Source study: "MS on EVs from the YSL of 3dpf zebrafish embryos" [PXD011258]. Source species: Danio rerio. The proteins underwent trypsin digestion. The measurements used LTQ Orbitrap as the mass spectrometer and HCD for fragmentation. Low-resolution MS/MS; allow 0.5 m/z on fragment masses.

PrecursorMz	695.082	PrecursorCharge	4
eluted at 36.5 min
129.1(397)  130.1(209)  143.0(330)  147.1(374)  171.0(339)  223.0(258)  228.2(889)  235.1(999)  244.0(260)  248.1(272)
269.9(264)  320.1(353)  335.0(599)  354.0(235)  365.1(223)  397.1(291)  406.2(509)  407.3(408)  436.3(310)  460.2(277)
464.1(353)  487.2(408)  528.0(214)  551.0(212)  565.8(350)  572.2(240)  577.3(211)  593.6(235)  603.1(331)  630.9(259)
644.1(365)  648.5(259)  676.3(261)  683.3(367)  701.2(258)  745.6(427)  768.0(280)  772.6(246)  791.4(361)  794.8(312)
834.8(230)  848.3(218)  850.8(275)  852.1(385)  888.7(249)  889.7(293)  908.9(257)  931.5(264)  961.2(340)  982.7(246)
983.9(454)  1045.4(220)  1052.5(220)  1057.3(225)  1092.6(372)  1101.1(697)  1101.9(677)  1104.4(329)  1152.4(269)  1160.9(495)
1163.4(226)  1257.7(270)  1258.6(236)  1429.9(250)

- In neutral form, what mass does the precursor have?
  M = (m/z − 1.00728) × 4 = 2776.299 Da.

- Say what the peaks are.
  147.1 (y1) | 248.1 (y2) | 335.0 (y3) | 406.2 (y4) | 983.9 (y17++) | 1101.1 (y19++) | 850.8 (y22+++) | 171.0 (b2) | 228.2 (b3) | 577.3 (b6) | 464.1 (b9++) | 791.4 (b21+++) | 129.1 (y1-H2O) | 676.3 (y12-H2O++) | 143.0 (a2) | 888.7 (y24+++ or y15-H2O++) | 1052.5 (y18++ or b19-H2O++)

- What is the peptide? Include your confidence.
  LGGLVHPHDGQC[Carbamidomethyl]HLNDKNEYSASTK
Posterior probability: 0.99